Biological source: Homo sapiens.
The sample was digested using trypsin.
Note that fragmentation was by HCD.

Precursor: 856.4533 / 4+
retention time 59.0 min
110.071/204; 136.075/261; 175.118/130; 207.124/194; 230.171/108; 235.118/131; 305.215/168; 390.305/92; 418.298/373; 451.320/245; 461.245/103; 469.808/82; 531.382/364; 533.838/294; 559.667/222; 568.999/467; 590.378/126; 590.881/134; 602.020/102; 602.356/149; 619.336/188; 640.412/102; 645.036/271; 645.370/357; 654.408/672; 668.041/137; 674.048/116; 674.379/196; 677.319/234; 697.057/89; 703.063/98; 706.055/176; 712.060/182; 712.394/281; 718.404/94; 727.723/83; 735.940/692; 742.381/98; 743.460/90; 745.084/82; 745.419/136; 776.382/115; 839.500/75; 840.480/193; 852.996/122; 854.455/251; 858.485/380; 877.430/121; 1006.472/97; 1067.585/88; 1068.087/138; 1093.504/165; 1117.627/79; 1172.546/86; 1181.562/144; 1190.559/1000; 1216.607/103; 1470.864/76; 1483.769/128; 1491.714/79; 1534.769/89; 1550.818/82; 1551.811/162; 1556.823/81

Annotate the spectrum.
Imm-H: 110.07
Imm-Y: 136.08
y1: 175.12
int(PH-28): 207.12
int(PH): 235.12
tag ion: 305.22
y4: 461.25
b6(2+): 469.81
b7(2+): 533.84
b12(3+): 569.00
b8(2+): 590.38
b8(2+)+i: 590.88
b13(3+): 602.02
b13(3+)+i: 602.36
b14(3+): 645.04
b14(3+)+i: 645.37
b9(2+): 654.41
b15(3+): 674.05
b15(3+)+i: 674.38
y6: 677.32
b16(3+): 712.06
b16(3+)+i: 712.39
b10(2+): 735.94
b17(3+): 745.08
b17(3+)+i: 745.42
y7: 776.38
b12(2+): 853.00
y8: 877.43
y9: 1006.47
b16(2+): 1067.59
b16(2+)+i: 1068.09
y10: 1093.50
y11-18: 1172.55
y11: 1190.56
b10: 1470.86
b26-18(2+): 1551.81

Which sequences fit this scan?
[TMTpro]-RPALPVQLQYPHVESNVPSETVSEASQR, near certain